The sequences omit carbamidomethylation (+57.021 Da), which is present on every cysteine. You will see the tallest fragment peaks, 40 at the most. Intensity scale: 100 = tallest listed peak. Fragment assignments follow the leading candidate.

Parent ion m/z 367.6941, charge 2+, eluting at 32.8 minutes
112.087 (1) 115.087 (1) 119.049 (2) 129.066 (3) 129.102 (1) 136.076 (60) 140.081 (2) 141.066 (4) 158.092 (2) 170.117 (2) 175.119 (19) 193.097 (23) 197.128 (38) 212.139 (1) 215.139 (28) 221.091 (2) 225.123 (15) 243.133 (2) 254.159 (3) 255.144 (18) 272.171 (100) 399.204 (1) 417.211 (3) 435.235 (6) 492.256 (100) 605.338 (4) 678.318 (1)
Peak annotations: 175.12 = y1 +R; 272.17 = y2 +P; 435.24 = y3 +Y; 492.26 = y4 +G; 605.34 = y5 +L; 243.13 = b2 +EL; 158.09 = y1-NH3; 254.16 = y2-H2O; 255.14 = y2-NH3; 225.12 = b2-H2O; 215.14 = a2; 193.10 = int. GY-CO; 221.09 = int. GY; 112.09 = Imm-R-NH3; 136.08 = Imm-Y
Matches:
- ELGYPR [firm]
Elemental formula: C33H51N9O10; Bonds covered: 5 of 5; From protein: Protein phosphatase 1 regulatory subunit 1B (PPP1R1B, Q9UD71); Taxon: Homo sapiens; Order not fixed by the main ion series: none

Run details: The analysed material came from Homo sapiens. Proteolysis was carried out with trypsin. For these spectra the fragmentation method was HCD.